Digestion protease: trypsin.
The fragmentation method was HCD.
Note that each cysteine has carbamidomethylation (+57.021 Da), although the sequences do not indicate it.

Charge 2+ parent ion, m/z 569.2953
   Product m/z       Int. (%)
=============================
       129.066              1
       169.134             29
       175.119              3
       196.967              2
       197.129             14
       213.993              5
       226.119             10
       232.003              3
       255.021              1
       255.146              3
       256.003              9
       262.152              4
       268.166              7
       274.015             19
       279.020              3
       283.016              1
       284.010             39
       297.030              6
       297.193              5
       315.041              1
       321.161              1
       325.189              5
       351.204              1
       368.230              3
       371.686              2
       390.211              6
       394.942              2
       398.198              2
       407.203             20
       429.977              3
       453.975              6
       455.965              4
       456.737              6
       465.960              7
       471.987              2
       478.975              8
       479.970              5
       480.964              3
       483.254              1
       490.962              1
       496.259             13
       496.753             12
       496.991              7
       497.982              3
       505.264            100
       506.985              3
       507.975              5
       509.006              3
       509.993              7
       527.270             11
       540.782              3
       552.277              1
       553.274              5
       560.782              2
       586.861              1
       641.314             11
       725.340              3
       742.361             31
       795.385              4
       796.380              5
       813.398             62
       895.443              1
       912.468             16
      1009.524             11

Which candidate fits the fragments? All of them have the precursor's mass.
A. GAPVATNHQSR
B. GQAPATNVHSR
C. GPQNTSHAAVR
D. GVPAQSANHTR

GAPVATNHQSR, listed as A. Count the b and y ions that match: 18 for A, 3 for B, 2 for C and 6 for D.

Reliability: very strong, 99%
Fragment assignments:
y9^2	505.264
y7	813.398
y6	742.361
internal-PV-CO	169.134
y7^2	407.203
y8	912.468
internal-PV	197.129
y9-H2O^2	496.259
y9-NH3^2	496.753
y5	641.314
y4	527.270
y9	1009.524
b3	226.119
internal-APV	268.166
y3	390.211
y8^2	456.737
y7-NH3	796.380
b4	325.189
a4	297.193
y7-H2O	795.385
y2	262.152
y1	175.119
y10^2	540.782
y6-NH3	725.340
y7-H2O^2	398.198
y6^2	371.686
prec-NH3^2	560.782
y8-NH3	895.443
b2	129.066
y5^2	321.161